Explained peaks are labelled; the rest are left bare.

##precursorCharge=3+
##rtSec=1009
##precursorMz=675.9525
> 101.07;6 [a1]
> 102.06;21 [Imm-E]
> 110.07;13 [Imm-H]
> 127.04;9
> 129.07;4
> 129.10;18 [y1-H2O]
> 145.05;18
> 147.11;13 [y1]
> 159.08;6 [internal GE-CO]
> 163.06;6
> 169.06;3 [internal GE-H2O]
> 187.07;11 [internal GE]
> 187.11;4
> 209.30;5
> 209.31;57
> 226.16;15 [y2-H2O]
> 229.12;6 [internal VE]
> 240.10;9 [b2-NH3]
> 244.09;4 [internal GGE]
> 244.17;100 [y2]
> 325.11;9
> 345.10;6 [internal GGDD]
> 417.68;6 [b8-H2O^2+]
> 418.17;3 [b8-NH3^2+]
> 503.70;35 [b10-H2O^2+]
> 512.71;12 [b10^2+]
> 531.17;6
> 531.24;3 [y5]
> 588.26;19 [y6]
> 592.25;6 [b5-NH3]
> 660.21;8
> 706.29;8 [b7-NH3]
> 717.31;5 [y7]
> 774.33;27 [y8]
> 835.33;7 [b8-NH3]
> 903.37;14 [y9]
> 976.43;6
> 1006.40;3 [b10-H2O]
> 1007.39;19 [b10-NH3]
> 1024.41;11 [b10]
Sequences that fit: {"QQQHSGGEGDVEGEGGDDPK": "highly likely"}
Molecular formula: C79H120N26O37 | Monoisotopic mass: 2024.8308 Da | Precursor mass error: +2.4 ppm | Bonds covered: 8 of 19

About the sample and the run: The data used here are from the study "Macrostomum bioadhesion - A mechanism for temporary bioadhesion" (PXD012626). Biological source: Macrostomum lignano. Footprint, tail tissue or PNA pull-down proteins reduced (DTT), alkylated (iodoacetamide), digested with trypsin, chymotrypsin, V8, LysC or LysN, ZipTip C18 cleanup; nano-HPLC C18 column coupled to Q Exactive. Recorded for this sample: strain: DV1; material: tail tissue; extract: deglycosylated. The digestion used trypsin. Instrument: Q Exactive, HCD.